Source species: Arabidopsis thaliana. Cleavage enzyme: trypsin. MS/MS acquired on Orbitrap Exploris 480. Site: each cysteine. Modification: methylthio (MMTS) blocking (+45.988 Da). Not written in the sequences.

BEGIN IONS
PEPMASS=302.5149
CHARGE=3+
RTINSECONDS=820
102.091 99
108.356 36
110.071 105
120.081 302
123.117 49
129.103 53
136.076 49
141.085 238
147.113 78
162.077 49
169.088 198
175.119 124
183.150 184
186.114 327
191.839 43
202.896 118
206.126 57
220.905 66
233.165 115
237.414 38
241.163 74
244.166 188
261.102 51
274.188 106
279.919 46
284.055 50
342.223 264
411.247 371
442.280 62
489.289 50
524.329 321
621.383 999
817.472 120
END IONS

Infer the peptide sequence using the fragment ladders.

From precursor m/z 302.5149 and charge 3+, the neutral mass comes to 904.523 Da.

y ladder, starting at 19.018 for water plus a proton, read from the C-terminus:
y1 175.119: +156.101 = R
y2 274.188: +99.069 = V
y3 411.247: +137.059 = H
y4 524.329: +113.082 = L/I
y5 621.383: +97.054 = P
Interval from the last y ion to the full peptide (MH+): 284.15 = a gap (could be F + H, or Q + R, in either order)

That gives [284.15]PLHVR; these steps do not settle the rest. Each L may be isoleucine.

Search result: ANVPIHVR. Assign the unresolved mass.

- ANV: calculated 284.148, observed 284.15
The peptide's calculated mass is 904.524 Da.

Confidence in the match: high
Assignments: 621.383 y5, 411.247 y3, 524.329 y4, 175.119 y1, 817.472 y7-NH3, 274.188 y2, 110.071 immonium H, 206.126 y3^2